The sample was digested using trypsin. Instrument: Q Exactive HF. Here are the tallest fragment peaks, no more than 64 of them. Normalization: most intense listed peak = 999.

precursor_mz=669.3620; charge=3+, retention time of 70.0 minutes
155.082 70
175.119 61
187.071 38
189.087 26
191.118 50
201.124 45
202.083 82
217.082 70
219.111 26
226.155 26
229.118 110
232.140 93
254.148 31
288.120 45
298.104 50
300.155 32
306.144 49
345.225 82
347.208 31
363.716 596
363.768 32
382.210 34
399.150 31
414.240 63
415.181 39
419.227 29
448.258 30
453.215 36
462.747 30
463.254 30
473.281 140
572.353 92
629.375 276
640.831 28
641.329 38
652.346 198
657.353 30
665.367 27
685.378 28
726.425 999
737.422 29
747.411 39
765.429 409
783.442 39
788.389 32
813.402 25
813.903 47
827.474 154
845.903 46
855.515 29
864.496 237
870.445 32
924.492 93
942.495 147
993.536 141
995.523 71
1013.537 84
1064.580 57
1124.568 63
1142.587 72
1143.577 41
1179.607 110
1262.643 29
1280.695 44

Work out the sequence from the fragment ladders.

In neutral form, the 3+ precursor at m/z 669.3620 has a mass of 2005.064 Da.

y series, reading in from the C-terminus, initial value water plus a proton (19.018):
y1 175.119: +156.101 = R
y2 232.140: +57.021 = G
y3 345.225: +113.085 = L/I
y4 473.281: +128.056 = Q
y5 572.353: +99.072 = V
y6 629.375: +57.022 = G
y7 726.425: +97.050 = P
y8 827.474: +101.049 = T
y9 942.495: +115.021 = D
y10 1013.537: +71.042 = A
y11 1142.587: +129.050 = E
Step from the final y ion to the whole peptide (MH+): 863.48 = an unread stretch

With a proton (1.007) as the starting point, the b ladder from the N-terminus reads:
b 347.208: +346.201 = an unread stretch
b 448.258: +101.050 = T
b 652.346: +204.088 = tentatively F + G, order unknown
b 765.429: +113.083 = L/I
b 864.496: +99.067 = V
b 993.536: +129.040 = E
b 1064.580: +71.044 = A
b 1179.607: +115.027 = D

What the steps support is <gap 346.201>T<gap 204.088>LVEADTPGVQLGR; they leave the rest open. Read L as L or I.

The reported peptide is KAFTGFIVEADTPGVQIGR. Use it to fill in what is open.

The gap of 346.201 is KAF, calculated 346.200.
The gap of 204.088 is GF, calculated 204.090.
Peptide mass: 2005.063 Da (calculated).

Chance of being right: 99%
Peak labels: 155.082 internal PG, 175.119 y1, 187.071 internal AD, 189.087 internal DT-CO, 191.118 internal AF-CO, 201.124 internal VE-CO, 217.082 internal DT, 219.111 internal AF, 229.118 internal VE, 232.140 y2, 254.148 internal PGV, 288.120 internal ADT, 300.155 internal VEA, 306.144 internal FTG, 345.225 y3, 347.208 b3, 363.716 y7²⁺, 382.210 internal PGVQ, 414.240 y8²⁺, 415.181 internal VEAD, 419.227 internal TGFI, 448.258 b4, 453.215 internal FTGF, 462.747 y9-H2O²⁺, 473.281 y4, 572.353 y5, 629.375 y6, 640.831 b12²⁺, 641.329 b12²⁺ 13C, 652.346 b6, 726.425 y7, 747.411 b7-H2O, 765.429 b7, 827.474 y8, 864.496 b8, 924.492 y9-H2O, 942.495 y9, 993.536 b9, 995.523 y10-H2O, 1013.537 y10, 1064.580 b10, 1124.568 y11-H2O, 1142.587 y11, 1179.607 b11, 1262.643 b12-H2O